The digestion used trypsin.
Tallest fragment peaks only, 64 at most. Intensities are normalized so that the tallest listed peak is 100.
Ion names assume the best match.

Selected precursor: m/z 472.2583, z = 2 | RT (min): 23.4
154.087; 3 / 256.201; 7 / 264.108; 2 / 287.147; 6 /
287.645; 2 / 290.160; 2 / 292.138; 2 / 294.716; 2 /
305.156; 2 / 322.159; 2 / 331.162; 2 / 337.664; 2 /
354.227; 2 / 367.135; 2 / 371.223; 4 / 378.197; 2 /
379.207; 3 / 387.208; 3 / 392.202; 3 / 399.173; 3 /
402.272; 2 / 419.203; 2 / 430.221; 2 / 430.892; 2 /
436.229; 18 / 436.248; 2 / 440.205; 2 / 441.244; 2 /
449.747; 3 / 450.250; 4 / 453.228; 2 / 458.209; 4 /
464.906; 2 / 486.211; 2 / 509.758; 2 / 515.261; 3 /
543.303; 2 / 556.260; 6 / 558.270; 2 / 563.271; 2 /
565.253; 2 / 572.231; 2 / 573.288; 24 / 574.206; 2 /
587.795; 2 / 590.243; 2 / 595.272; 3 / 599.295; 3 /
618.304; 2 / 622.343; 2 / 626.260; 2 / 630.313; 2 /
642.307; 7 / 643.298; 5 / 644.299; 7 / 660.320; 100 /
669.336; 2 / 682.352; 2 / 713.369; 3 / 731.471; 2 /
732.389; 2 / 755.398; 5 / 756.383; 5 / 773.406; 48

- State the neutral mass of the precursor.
  With 1.00728 as the proton mass, (m/z − 1.00728) × 2 = 942.502 Da.

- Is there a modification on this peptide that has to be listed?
  Yes, namely carbamidomethylation on the N-terminus.

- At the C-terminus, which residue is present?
  R = arginine.

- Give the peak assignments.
  y3 +GFR: 379.207
y4 +G: 436.229
y5 +H: 573.288
y5 2+: 287.147
y6 +S: 660.320
y7 +L: 773.406
y7 2+: 387.208
b3 +(cam)-ILS: 371.223
y2-NH3: 305.156
y4-NH3: 419.203
y5-NH3: 556.260
y6-H2O: 642.307
y6-NH3: 643.298
y7-H2O: 755.398
y7-NH3: 756.383
y7-H2O 2+: 378.197
a2: 256.201

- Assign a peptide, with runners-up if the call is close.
  (cam)-ILSHGGFR
ID confidence: probable

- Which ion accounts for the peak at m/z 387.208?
  The annotation at m/z 387.208 is y7 2+, which stands for the last 7 residues (LSHGGFR), charge 2+.

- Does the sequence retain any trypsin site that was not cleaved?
  No site was missed.

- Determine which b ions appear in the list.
  b3.